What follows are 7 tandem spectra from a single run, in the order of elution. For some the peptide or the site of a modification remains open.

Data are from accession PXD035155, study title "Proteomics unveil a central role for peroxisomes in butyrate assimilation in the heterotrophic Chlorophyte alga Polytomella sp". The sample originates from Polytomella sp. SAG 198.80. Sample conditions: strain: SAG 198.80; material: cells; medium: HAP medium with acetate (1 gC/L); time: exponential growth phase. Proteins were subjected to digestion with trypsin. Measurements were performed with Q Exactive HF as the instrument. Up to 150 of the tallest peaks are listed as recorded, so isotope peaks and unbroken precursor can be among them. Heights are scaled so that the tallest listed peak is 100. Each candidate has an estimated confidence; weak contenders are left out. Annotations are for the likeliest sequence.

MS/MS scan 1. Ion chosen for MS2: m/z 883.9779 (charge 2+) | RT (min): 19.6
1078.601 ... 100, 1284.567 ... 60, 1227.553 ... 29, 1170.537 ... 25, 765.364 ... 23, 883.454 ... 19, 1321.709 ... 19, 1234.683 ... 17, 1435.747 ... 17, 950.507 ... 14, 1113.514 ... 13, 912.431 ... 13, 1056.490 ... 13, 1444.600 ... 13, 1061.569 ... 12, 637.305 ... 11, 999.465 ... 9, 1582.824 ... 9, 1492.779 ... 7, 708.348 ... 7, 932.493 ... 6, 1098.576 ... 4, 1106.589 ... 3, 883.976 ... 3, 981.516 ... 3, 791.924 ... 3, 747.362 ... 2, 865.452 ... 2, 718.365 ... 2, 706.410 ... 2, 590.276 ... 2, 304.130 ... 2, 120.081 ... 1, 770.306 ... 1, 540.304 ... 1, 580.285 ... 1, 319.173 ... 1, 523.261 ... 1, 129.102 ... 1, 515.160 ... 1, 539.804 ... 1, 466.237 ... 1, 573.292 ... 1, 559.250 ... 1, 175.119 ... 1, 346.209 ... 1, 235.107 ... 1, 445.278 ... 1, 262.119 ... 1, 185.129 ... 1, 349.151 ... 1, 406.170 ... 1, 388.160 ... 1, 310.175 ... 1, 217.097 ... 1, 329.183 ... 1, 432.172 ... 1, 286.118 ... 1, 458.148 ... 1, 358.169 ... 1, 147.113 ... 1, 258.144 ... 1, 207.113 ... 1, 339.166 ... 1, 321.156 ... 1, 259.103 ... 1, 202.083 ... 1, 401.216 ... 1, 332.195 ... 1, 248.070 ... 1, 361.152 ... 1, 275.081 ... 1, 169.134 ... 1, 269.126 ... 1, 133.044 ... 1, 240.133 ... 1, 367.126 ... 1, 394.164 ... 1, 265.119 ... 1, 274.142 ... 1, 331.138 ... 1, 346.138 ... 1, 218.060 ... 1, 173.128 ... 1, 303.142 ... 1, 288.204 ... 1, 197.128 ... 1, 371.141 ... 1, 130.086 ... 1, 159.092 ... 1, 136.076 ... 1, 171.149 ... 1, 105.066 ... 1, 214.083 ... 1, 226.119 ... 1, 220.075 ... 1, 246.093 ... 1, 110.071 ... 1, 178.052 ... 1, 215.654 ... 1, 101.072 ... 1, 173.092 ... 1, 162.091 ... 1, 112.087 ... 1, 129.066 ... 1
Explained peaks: 101.072 immonium Q; 112.087 immonium R-NH3; 120.081 immonium F; 129.102 y1-H2O+; 130.086 y1-NH3+; 147.113 y1+; 169.134 int. VP-CO; 185.129 b2+; 197.128 int. VP; 202.083 int. NS; 258.144 y2-NH3+; 259.103 int. NSG; 262.119 int. FN; 329.183 y3-NH3+; 331.138 int. FNS-H2O; 332.195 b3+; 346.209 y3+; 349.151 int. FNS; 358.169 int. NSGV; 406.170 int. FNSG; 445.278 y4+; 539.804 y10++; 540.304 y10++ M+1; 791.924 y15++; 883.976 parent++; 1061.569 y10-NH3+; 1078.601 y10+; 1234.683 y12+; 1321.709 y13+; 1435.747 y14+; 1492.779 b15+; 1582.824 y15+
Proposed peptide: AIFNSGVPGPRPEVAQK [90%]
Calculated monoisotopic mass: 1765.9475 Da
Protein match: Uncharacterized protein (PPAR00522_LOCUS17100, A0A7S0YMV7)
Location: 80-96

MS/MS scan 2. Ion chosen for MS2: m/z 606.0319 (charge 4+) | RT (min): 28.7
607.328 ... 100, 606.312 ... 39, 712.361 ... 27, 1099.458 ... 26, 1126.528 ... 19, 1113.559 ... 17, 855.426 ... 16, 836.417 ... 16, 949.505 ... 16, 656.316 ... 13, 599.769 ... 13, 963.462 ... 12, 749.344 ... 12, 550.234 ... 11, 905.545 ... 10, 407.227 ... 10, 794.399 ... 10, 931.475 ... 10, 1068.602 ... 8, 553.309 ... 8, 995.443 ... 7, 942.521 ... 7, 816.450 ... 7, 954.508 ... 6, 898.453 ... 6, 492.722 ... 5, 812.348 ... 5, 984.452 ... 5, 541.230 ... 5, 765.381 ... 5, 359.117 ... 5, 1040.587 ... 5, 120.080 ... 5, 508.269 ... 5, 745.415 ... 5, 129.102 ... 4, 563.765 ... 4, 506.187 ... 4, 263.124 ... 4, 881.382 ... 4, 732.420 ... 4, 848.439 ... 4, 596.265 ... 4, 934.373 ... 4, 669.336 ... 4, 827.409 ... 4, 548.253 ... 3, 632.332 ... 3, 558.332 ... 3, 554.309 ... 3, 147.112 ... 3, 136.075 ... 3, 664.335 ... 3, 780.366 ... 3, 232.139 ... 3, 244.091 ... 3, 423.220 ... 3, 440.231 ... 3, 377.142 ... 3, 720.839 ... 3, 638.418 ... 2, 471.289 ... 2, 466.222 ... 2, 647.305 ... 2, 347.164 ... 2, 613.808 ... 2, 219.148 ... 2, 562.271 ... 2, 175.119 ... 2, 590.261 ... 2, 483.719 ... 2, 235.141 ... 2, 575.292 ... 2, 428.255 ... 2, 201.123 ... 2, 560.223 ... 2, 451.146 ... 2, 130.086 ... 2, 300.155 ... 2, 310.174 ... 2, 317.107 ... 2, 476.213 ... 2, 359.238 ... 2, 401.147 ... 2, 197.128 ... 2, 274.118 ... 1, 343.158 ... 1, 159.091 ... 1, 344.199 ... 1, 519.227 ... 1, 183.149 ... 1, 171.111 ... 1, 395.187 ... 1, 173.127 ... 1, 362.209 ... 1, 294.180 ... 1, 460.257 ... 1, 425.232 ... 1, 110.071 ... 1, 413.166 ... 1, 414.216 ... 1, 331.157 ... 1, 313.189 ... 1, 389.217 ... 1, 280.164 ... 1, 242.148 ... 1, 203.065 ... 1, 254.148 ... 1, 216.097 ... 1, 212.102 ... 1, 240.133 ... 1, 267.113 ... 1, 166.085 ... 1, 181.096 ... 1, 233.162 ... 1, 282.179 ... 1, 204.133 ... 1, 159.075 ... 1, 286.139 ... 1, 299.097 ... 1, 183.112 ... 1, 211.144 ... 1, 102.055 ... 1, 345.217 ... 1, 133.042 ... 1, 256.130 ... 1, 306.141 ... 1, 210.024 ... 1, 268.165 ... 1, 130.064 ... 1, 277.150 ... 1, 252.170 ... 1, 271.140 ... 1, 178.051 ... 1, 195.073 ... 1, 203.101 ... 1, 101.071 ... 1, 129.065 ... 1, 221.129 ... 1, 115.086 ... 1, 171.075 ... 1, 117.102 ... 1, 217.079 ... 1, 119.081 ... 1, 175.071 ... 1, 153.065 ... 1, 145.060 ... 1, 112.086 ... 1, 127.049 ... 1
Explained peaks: 102.055 a1+; 110.071 immonium H; 112.086 immonium R-NH3; 133.042 immonium C(cam); 136.075 immonium Y; 159.091 immonium W; 175.119 y1+; 440.231 y4+; 553.309 y5+; 554.309 y5+ M+1; 563.765 y10++; 712.361 y13++; 749.344 b20+++; 780.366 b6+; 812.348 y15-NH3++; 848.439 y8+; 963.462 y9+; 1126.528 y10+
Proposed peptide: Q[Deamidated]ISWYTC[Carbamidomethyl]GPTVYDSAHLGHAR selected as M+1 [40%] / QISWYTC[Carbamidomethyl]GPTVYDSAHLGHAR selected as M+2 [10%]

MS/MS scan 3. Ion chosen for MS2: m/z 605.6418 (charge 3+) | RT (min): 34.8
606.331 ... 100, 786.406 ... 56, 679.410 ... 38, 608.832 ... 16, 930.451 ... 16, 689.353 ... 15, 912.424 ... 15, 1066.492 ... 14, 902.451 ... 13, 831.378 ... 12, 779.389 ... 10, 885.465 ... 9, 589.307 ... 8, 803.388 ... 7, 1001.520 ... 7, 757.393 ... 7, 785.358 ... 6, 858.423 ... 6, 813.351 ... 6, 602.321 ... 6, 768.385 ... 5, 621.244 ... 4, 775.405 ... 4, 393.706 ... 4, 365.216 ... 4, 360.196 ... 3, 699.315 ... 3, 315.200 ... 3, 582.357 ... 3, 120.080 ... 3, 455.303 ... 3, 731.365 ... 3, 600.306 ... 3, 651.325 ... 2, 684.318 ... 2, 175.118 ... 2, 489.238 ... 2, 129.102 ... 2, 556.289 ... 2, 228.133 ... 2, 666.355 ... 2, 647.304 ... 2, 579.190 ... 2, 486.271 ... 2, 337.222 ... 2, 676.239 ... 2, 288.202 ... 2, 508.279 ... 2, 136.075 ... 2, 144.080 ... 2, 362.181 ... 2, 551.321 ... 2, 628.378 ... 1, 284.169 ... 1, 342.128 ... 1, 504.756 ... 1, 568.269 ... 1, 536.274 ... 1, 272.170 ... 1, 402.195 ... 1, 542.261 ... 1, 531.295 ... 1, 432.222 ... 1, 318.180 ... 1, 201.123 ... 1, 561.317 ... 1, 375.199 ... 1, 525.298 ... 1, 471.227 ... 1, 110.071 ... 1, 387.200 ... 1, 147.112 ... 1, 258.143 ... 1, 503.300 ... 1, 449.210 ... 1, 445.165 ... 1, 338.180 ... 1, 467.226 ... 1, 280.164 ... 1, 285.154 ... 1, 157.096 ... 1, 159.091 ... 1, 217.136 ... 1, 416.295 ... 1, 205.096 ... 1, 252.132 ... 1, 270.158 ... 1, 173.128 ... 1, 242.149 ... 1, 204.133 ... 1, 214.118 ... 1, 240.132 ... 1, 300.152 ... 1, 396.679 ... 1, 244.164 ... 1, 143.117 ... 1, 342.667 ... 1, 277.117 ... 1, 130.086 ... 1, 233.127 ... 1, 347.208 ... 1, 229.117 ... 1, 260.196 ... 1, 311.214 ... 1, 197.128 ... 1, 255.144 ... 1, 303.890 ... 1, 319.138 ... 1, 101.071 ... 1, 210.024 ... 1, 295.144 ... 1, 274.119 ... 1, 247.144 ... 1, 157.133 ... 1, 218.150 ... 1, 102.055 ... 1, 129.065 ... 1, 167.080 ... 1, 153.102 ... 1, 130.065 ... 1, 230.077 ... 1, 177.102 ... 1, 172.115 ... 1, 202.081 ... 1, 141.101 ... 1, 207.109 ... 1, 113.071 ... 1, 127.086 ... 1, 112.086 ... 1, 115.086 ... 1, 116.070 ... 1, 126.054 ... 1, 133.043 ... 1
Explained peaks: 101.071 immonium Q; 102.055 immonium E; 112.086 immonium R-NH3; 129.102 a2+; 157.096 b2+; 173.128 int. SL-CO; 175.118 y1+; 197.128 int. VP; 201.123 int. SL; 240.132 b3-H2O+; 258.143 b3+; 300.152 int. LEG; 360.196 y3+; 393.706 y7++; 471.227 y4-H2O+; 489.238 y4+; 602.321 y5+; 621.244 b6+; 689.353 y6+; 768.385 y7-H2O+; 779.389 y14++; 786.406 y7+; 803.388 a8+; 831.378 b8+; 858.423 y16++; 885.465 y8+; 902.451 a9+; 930.451 b9+
Proposed peptide: VGTPEDPIVVPSLEGQR with a sodium ion in place of a proton (+21.982 Da); the site is not settled [90%]
Protein match: Uncharacterized protein (PPAR00522_LOCUS13487, A0A6U0WT60)
Location: 86-102

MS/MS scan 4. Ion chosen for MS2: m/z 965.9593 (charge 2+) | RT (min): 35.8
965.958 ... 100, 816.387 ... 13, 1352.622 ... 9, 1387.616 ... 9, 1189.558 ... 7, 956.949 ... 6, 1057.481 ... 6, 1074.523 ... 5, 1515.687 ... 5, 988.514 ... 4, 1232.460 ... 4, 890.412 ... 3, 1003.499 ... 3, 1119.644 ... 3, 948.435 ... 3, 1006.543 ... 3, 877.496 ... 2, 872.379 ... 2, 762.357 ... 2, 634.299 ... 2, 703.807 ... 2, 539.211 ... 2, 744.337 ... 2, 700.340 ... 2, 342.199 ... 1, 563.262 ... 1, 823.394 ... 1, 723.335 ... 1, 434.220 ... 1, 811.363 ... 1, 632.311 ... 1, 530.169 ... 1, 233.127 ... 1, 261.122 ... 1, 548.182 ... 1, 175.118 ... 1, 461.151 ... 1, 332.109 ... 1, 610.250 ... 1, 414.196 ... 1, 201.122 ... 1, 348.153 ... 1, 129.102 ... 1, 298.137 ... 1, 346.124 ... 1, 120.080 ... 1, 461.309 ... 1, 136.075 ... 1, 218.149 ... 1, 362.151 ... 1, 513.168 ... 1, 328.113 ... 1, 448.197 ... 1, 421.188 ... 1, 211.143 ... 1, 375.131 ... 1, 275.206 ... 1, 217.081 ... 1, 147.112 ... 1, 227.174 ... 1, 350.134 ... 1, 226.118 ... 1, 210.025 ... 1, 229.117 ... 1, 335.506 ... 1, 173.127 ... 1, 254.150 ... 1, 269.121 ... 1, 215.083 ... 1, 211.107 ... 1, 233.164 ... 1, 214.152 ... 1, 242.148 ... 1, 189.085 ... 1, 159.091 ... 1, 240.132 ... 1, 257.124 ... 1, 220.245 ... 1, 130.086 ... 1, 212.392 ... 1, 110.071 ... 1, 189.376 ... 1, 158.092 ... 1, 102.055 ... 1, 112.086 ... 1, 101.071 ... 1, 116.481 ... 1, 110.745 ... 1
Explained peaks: 101.071 immonium Q; 102.055 a1+; 129.102 y1-H2O+; 130.086 y1-NH3+; 136.075 immonium Y; 147.112 y1+; 201.122 a2+; 211.107 b2-H2O+; 218.149 y2+; 229.117 b2+; 298.137 b3-H2O+; 328.113 int. ESE-H2O; 346.124 int. ESE; 348.153 int. SPY; 350.134 int. YDA; 434.220 y4+; 539.211 int. PYYD; 563.262 y5+; 610.250 int. PYYDA; 634.299 y6+; 762.357 y7+; 890.412 y8+; 1003.499 y9+; 1074.523 y10+; 1189.558 y11+; 1352.622 y12+; 1515.687 y13+
Proposed peptide: EVSPYYDALQQAESEAK selected as M+3 [99%]
Calculated monoisotopic mass: 1926.8847 Da
Protein match: TNase-like domain-containing protein (PPAR00522_LOCUS2968, A0A7S0YB02)
Location: 125-141

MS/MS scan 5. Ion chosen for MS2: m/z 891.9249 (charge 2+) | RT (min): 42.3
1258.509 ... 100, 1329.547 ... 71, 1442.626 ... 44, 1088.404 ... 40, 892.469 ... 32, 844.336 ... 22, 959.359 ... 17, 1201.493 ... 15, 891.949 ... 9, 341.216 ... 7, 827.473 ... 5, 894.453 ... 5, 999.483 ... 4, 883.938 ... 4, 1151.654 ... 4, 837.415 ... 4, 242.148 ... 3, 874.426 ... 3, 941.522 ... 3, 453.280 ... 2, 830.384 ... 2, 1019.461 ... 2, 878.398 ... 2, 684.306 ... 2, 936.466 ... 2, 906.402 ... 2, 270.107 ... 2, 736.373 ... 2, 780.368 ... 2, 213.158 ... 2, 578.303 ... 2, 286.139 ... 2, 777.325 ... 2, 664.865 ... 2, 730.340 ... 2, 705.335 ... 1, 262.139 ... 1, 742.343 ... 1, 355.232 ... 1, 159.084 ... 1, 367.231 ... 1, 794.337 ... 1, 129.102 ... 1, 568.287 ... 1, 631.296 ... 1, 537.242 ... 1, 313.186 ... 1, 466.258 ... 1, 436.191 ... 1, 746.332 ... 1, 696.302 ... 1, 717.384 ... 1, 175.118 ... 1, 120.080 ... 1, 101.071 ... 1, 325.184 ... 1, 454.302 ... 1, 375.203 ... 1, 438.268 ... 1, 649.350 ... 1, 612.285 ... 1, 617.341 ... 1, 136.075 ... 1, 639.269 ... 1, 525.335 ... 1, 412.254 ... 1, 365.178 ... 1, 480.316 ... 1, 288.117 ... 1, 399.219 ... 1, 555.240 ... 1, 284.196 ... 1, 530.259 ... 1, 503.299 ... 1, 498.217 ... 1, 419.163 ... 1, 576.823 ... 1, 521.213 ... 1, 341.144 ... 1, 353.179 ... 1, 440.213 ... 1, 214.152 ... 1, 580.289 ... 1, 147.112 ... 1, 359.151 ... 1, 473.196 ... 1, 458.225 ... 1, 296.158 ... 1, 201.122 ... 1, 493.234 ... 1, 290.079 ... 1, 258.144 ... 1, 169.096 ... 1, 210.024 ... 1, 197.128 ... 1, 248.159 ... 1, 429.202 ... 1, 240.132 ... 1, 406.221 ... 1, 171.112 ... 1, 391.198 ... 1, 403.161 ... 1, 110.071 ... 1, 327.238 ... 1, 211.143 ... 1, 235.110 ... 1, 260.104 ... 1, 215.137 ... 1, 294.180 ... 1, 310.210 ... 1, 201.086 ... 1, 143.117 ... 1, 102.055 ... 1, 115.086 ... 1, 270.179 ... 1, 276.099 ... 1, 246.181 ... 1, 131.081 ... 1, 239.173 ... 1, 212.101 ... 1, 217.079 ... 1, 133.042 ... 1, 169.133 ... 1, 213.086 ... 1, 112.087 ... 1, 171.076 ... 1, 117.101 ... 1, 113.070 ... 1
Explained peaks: 101.071 immonium Q; 102.055 immonium E; 112.087 immonium R-NH3; 120.080 immonium F; 133.042 immonium C(cam); 143.117 int. GI-CO; 171.112 int. GI; 175.118 y1+; 213.158 b2+; 214.152 int. LQ-CO; 242.148 int. LQ; 276.099 int. TC[Propionamide]; 313.186 int. QLA; 341.216 b3+; 355.232 int. LQL; 419.163 y3-NH3+; 436.191 y3+; 454.302 b4+; 525.335 b5+; 537.242 y4+; 684.306 y5+; 777.325 y13-NH3++; 844.336 y6+; 959.359 y7+; 1088.404 y8+; 1201.493 y9+; 1258.509 y10+; 1329.547 y11+; 1442.626 y12+
Proposed peptide: VLQLAGIEDC[Carbamidomethyl]FTC[Propionamide]SR [70%]

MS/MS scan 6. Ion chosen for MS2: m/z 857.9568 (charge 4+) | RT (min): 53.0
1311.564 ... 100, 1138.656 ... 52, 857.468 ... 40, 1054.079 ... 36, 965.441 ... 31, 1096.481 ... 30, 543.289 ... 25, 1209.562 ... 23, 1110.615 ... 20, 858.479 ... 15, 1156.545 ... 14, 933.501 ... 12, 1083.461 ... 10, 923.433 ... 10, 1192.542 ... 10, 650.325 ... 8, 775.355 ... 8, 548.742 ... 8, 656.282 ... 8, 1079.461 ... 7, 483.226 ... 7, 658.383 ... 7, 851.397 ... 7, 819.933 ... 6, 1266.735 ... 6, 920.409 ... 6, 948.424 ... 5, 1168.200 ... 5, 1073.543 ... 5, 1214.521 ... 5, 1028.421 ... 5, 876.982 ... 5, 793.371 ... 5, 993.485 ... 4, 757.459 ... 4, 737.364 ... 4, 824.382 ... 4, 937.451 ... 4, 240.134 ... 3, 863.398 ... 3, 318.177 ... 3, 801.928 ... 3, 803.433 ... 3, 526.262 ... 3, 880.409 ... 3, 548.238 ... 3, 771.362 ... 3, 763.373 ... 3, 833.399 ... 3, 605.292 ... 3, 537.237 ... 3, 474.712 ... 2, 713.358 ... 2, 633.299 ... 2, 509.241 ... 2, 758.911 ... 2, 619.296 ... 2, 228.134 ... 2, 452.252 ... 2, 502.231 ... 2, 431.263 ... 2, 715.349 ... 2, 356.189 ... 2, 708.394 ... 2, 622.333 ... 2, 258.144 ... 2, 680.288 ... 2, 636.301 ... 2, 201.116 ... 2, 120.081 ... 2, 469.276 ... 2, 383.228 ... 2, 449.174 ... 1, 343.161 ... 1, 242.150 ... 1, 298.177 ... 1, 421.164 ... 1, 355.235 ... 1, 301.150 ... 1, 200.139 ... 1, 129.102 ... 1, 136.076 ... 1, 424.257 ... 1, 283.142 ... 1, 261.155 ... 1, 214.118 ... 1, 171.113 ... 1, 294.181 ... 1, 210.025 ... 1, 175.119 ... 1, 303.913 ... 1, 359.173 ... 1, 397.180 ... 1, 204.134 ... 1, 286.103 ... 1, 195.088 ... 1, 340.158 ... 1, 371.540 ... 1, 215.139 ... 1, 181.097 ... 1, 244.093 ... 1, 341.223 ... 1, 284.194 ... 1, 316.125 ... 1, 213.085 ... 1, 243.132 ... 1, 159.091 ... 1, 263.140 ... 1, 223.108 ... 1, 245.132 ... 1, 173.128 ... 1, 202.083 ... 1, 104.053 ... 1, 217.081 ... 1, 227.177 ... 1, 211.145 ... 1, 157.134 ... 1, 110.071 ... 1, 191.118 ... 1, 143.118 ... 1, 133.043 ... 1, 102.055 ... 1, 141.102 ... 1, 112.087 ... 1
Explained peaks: none made
Proposed peptide: unassigned

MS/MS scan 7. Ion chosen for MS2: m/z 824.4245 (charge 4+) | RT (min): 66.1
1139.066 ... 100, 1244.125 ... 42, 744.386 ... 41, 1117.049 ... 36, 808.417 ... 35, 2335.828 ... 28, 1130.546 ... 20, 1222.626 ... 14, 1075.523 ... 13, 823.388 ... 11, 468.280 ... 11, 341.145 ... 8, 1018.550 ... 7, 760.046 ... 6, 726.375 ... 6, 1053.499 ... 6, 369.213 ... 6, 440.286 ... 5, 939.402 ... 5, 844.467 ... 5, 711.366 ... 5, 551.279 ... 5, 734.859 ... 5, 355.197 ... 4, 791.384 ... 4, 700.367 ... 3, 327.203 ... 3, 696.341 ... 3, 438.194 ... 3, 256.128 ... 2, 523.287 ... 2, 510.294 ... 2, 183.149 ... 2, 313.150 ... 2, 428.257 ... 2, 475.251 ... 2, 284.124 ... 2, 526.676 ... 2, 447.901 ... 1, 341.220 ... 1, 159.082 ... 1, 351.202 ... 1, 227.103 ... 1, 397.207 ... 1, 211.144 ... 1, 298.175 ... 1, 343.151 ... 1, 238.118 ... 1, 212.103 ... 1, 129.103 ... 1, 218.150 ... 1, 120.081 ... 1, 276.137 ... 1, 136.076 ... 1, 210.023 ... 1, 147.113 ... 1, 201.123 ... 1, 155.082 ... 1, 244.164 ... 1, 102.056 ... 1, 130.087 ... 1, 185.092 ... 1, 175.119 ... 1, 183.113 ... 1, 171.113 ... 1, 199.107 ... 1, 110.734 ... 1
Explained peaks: none made
Proposed peptide: no reliable match